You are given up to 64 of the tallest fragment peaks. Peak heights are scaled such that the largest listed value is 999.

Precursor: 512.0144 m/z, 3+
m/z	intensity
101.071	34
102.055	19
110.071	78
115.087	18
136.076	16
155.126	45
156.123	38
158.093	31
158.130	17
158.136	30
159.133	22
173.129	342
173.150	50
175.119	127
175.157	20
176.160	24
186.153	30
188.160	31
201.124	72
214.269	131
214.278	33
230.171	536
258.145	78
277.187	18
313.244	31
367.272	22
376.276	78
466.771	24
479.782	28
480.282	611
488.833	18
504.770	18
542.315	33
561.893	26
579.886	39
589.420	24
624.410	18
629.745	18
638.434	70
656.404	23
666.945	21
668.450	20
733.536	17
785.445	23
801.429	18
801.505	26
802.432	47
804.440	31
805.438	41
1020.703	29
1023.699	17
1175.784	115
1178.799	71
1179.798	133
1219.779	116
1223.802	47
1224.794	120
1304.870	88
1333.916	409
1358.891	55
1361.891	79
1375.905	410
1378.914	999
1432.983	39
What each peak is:
| m/z | ion |
|---|---|
| 376.28 | y1 +K(tmt) |
| 733.54 | y2 +K(tmt) |
| 367.27 | y2^2 |
| 589.42 | y4^2 +SK(tmt) |
| 1333.92 | y6 +GV |
| 1432.98 | y7 +V |
| 201.12 | b2 +TV |
| 258.15 | b3 +G |
| 801.51 | b6 +VSK(tmt) |
| 579.89 | b7^2 +K(tmt) |
| 173.13 | a2 |
| 230.17 | intact tag |
Ranking: {"TVGVSK(tmt)K(tmt)K(tmt)": "98%"}
Calculated monoisotopic mass: 1533.0222 Da
Mass error: -0.6 ppm
Intensity explained: 29%
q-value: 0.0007
Source protein: Small ribosomal subunit protein uS13 (RPS18, P62269)
Residues: 145-152
Protein's organism: Homo sapiens
Order taken from the database: S5-K6

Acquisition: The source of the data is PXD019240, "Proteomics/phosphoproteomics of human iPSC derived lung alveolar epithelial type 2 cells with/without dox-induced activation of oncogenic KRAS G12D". Origin (species): Homo sapiens. Sample details: strain: iPSC line with NKX2-1 GFP and SFTPC tdTomato reporters; material: iPSC-derived alveolar epithelial type 2 cells; genotype: doxycycline-inducible KRAS G12D in AAVS1; extract: whole proteome; tmt mix: doxycycline vs vehicle. The peptides result from digestion with trypsin. These spectra were measured on Q Exactive HF-X. These are deconvoluted peaks, so an ion of higher charge, the precursor included, can appear at its 1+ m/z.